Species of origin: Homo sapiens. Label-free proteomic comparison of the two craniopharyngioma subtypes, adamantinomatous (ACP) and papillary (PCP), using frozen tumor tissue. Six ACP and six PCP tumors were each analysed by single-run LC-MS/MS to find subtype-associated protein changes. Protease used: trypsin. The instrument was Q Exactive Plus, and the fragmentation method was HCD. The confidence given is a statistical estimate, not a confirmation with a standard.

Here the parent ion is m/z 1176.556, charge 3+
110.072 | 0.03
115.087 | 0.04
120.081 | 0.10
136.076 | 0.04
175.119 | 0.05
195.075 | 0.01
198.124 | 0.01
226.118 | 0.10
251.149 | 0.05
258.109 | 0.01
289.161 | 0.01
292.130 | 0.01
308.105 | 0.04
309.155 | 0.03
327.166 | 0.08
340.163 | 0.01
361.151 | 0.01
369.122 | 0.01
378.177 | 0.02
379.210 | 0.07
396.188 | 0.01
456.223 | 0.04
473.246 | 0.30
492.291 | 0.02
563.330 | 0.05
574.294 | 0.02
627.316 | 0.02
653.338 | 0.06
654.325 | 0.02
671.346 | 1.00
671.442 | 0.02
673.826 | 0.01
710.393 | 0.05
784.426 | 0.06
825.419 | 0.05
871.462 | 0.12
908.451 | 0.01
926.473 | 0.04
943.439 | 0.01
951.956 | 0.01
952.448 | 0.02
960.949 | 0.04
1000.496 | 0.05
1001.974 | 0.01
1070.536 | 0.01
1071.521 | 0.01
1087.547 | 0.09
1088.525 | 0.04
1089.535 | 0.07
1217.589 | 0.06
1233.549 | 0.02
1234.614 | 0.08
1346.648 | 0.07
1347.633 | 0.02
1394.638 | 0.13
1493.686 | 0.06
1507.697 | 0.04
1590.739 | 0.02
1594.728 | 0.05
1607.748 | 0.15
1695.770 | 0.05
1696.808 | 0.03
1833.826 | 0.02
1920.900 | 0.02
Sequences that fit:
  LHQLAFDTYQEFNPQTSLC(cam)FSESIPTPSNR: 99%
Modified residues: carbamidomethylation on C19; Elemental formula: C156H231N41O51S; Calculated monoisotopic mass: 3526.6463 Da; Share of listed intensity explained: 92%; Backbone bonds with an ion: 26 of 29; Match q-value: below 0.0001; Species: Homo sapiens; Stretches of unproven order: L1-H2, P14-Q15, P27-S28
Identified fragments: 671.346 y_6, 473.246 y_4, 1607.748 b_13, 1394.638 y_12, 871.462 y_8, 120.081 immonium F, 226.118 int. PQ, 1087.547 y_10, 1234.614 y_11, 327.166 y_6-H2O(2+), 1346.648 b_11, 379.210 b_3, 1089.535 b_9, 1217.589 b_10, 653.338 y_6-H2O, 1493.686 b_12, 784.426 y_7, 251.149 b_2, 1695.770 y_15, 1594.728 y_14, 1000.496 y_9, 710.393 b_6, 563.330 b_5, 825.419 b_7, 175.119 y_1, 926.473 b_8, 960.949 y_17(2+), 136.076 immonium Y, 456.223 y_4-NH3, 308.105 int. C(cam)F, 1507.697 y_13, 110.072 immonium H, 654.325 y_6-NH3, 952.448 y_17-NH3(2+), 1920.900 y_17, 492.291 b_4, 1590.739 b_13-NH3, 574.294 y_5, 258.109 int. QE, 340.163 int. NPQ, 1071.521 b_9-H2O, 198.124 int. PQ-CO, 673.826 b_11(2+), 292.130 int. YQ, 361.151 int. SLC(cam), 289.161 y_2, 951.956 y_17-H2O(2+), 908.451 b_8-H2O, 1001.974 b_17-H2O(2+)